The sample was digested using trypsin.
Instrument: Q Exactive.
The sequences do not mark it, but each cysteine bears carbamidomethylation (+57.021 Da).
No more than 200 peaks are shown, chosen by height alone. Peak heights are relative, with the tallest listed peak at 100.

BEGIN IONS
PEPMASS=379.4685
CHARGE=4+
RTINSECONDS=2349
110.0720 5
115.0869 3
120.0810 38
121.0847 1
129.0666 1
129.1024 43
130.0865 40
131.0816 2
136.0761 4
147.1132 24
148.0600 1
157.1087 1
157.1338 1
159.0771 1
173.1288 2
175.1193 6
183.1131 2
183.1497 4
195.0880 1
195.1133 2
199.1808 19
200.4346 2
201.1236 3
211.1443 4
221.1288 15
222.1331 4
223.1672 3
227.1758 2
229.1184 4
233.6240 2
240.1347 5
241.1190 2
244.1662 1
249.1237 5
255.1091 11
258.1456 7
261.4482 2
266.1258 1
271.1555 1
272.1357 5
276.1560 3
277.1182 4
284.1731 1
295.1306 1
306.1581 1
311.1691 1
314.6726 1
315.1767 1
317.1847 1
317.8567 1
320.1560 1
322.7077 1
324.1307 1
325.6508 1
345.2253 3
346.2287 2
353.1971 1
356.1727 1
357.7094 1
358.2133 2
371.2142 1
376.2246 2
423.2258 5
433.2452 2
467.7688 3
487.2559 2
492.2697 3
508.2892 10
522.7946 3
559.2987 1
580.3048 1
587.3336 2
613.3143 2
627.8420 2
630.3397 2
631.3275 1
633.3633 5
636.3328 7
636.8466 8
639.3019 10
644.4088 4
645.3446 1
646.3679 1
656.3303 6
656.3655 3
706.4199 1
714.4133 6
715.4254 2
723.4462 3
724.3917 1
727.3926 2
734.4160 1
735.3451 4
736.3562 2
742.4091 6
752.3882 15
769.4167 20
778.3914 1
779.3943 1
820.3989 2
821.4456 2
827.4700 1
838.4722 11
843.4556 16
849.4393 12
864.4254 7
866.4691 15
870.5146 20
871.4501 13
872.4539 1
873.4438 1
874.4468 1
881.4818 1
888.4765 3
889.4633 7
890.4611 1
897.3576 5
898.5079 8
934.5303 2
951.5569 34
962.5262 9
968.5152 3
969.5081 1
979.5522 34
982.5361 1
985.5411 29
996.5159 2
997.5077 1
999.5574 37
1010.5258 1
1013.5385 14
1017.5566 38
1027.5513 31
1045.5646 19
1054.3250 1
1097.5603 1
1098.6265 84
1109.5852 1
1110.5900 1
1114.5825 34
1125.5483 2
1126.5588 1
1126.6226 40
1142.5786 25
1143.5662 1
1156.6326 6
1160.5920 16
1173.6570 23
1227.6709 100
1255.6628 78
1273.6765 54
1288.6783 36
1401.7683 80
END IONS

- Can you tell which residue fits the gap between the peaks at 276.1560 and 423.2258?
  Delta = 147.0698; match: phenylalanine (F) (residue mass 147.0684).

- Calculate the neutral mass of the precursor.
  Evaluating 4 × (m/z − 1.00728) gives 1513.845 Da.

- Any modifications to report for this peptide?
  No reportable modification.

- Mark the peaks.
  * 147.11 = y1+
* 276.16 = y2+
* 423.23 = y3+
* 633.36 = y5+
* 317.18 = y5++
* 1017.56 = y8+
* 1173.66 = y9+
* 587.33 = y9++
* 1288.68 = y10+
* 1401.77 = y11+
* 227.18 = b2+
* 979.55 = b8+
* 129.10 = y1-H2O+
* 130.09 = y1-NH3+
* 258.15 = y2-H2O+
* 1156.63 = y9-NH3+
* 636.33 = y10-NH3++
* 962.53 = b8-NH3+
* 199.18 = a2+
* 951.56 = a8+
* 358.21 = internal PLF
* 487.26 = internal PLFE
* 742.41 = internal PMRPLF
* 120.08 = immonium F
* 121.08 = immonium F iso1

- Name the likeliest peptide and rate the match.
  LIDRPMRPLFEK
How sure: 99%